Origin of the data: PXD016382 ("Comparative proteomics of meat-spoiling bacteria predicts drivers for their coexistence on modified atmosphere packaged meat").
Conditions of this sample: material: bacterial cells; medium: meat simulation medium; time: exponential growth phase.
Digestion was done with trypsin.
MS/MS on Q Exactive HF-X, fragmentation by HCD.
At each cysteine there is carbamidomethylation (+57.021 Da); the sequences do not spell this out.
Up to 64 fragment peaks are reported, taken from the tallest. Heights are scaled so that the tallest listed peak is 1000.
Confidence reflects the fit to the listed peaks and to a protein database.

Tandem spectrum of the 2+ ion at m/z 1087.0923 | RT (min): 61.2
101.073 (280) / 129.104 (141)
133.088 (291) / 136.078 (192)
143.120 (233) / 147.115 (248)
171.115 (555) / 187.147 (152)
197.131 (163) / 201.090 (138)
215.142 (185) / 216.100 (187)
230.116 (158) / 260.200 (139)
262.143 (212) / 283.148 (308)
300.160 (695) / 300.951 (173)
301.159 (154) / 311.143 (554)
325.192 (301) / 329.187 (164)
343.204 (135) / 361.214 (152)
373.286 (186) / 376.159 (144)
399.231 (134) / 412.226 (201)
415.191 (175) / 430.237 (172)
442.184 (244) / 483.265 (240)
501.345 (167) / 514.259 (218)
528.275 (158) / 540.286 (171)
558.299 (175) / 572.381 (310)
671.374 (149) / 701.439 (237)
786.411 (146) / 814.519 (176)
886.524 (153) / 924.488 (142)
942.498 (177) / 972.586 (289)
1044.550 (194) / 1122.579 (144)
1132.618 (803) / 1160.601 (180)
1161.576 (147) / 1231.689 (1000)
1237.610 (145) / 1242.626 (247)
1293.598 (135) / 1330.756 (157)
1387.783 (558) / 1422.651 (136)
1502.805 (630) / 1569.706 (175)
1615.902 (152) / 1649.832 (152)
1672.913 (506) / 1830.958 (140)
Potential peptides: {"LTQSAGLDGVVCSALEAQLIK": "99%"}
Modifications: only the fixed ones
Monoisotopic mass: 2172.1460 Da
Mass error: +11.1 ppm
Cleavages seen: 18 of 20
Order taken from the database: L1-T2, S13-A14
Explained peaks: 101.073 -> imm Q; 129.104 -> y1-18; 143.120 -> internal GL-28; 147.115 -> y1; 171.115 -> internal GL; 187.147 -> a2; 197.131 -> b2-18; 201.090 -> internal EA; 215.142 -> b2; 216.100 -> internal QS; 230.116 -> internal TQ; 260.200 -> y2; 325.192 -> b3-18; 329.187 -> internal SAGL; 343.204 -> b3; 373.286 -> y3; 412.226 -> b4-18; 430.237 -> b4; 483.265 -> b5-18; 501.345 -> y4; 540.286 -> b6-18; 558.299 -> b6; 572.381 -> y5; 671.374 -> b7; 701.439 -> y6; 786.411 -> b8; 814.519 -> y7; 924.488 -> b10-18; 942.498 -> b10; 972.586 -> y9; 1132.618 -> y10; 1231.689 -> y11; 1330.756 -> y12; 1387.783 -> y13; 1502.805 -> y14; 1615.902 -> y15; 1672.913 -> y16